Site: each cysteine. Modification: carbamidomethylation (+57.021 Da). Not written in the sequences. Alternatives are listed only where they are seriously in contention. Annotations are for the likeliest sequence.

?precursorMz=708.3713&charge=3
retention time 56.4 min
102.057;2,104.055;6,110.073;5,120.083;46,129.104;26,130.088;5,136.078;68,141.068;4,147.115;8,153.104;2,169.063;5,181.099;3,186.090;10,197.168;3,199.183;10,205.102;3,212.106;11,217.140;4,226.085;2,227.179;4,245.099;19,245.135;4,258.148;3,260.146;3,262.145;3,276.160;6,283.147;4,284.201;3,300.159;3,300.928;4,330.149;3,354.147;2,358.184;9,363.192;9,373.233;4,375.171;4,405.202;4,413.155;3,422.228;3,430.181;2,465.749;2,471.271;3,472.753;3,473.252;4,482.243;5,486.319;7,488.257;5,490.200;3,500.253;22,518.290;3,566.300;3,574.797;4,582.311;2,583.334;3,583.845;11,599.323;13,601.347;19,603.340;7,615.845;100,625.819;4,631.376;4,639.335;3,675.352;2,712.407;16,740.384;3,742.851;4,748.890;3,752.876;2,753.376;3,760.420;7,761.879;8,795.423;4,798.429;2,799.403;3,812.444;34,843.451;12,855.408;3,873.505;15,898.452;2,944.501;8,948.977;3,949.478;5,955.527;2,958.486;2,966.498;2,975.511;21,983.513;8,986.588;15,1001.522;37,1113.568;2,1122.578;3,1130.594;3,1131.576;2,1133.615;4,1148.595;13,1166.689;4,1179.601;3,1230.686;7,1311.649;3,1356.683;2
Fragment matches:
ion	m/z
y1	147.115
y2	262.145
y3	363.192
y4	500.253
y5	599.323
y6	712.407
y7	843.451
y7++	422.228
y8	944.501
y8++	472.753
y9	1001.522
y10	1148.595
y10++	574.797
y11	1311.649
y13++	761.879
b2	260.146
b3	373.233
b4	486.319
b5	601.347
b7	812.444
b8	975.511
b8++	488.257
b9	1122.578
b10	1179.601
y1-H2O	129.104
y1-NH3	130.088
y4-H2O	482.243
y9-H2O	983.513
y10-NH3	1131.576
y13-H2O++	752.876
y13-NH3++	753.376
b5-H2O	583.334
b7-NH3	795.423
b8-NH3	958.486
internal LL-CO	199.183
internal PN	212.106
internal ML-CO	217.140
internal LL	227.179
internal ML	245.135
internal HTD	354.147
internal PNY	375.171
internal MLLD	473.252
internal DPNY	490.200
Imm-M	104.055
Imm-H	110.073
Imm-F	120.083
Imm-Y	136.078
Top hit: KMLLDPNYFGTMLVHTDK (0.99)
Modifications: none; Mass error: +15.5 ppm; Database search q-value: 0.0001; Protein: Phosphate acetyltransferase (pta, A0A1D2L2U4); Protein positions: 100-117
Probable co-eluting peptide: ANPM[+15.9949]IIELLEEK (2+, m/z 708.39): b2 186.090, y2 276.160, y3 405.202, b4 430.181, y4 518.290, y5 631.376, y6 760.420, y7 873.505, y8 986.588, y10 1230.686

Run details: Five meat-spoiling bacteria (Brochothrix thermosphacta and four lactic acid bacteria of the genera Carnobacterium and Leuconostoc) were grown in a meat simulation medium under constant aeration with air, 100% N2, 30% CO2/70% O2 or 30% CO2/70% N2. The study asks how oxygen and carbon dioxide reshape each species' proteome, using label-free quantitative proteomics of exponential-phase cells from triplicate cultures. Conditions of this sample: material: bacterial cells; medium: meat simulation medium; time: exponential growth phase. Protease for the digest: trypsin. Tandem mass spectra were obtained on Q Exactive HF-X by means of HCD fragmentation.